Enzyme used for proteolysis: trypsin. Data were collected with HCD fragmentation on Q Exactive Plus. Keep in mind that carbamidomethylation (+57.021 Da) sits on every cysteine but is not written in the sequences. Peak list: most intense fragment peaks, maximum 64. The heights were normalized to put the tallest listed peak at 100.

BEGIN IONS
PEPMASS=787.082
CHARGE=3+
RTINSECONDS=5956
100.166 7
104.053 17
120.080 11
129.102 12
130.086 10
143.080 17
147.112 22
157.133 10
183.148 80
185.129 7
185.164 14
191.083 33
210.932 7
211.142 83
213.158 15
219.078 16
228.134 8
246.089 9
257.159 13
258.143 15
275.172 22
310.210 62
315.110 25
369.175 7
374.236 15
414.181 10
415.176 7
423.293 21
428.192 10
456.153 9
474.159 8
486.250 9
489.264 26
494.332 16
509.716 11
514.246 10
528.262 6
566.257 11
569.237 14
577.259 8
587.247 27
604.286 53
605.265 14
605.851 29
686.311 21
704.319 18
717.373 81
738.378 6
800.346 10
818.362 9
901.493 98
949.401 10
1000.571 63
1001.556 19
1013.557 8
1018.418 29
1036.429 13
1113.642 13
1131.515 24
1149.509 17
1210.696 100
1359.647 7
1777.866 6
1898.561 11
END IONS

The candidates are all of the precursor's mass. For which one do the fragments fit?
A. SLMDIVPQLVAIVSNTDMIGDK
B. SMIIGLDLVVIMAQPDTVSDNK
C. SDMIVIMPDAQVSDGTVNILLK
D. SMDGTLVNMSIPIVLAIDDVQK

Which one? D, SMDGTLVNMSIPIVLAIDDVQK. How many b and y ions does each candidate match? 2 for A, 2 for B, 2 for C and 20 for D.

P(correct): 99%
Annotated peaks: 147.112 y1, 275.172 y2, 374.236 y3, 489.264 y4, 604.286 y5, 717.373 y6, 901.493 y8, 1000.571 y9, 1113.642 y10, 1210.696 y11, 605.851 y11++, 1013.557 y19++, 219.078 b2, 605.265 b6, 704.319 b7, 818.362 b8, 949.401 b9, 1036.429 b10, 1149.509 b11, 1359.647 b13, 129.102 y1-H2O, 130.086 y1-NH3, 257.159 y2-H2O, 258.143 y2-NH3, 474.159 b5-H2O, 587.247 b6-H2O, 686.311 b7-H2O, 800.346 b8-H2O, 1018.418 b10-H2O, 1131.515 b11-H2O, 191.083 a2, 577.259 a6, 157.133 int. LA-CO, 183.148 int. IP-CO, 185.129 int. LA, 185.164 int. LV-CO, 211.142 int. IP, 213.158 int. LV, 228.134 int. VQ, 246.089 int. NM, 310.210 int. PIV, 415.176 int. AIDD, 423.293 int. IPIV, 494.332 int. PIVLA, 104.053 imm(M)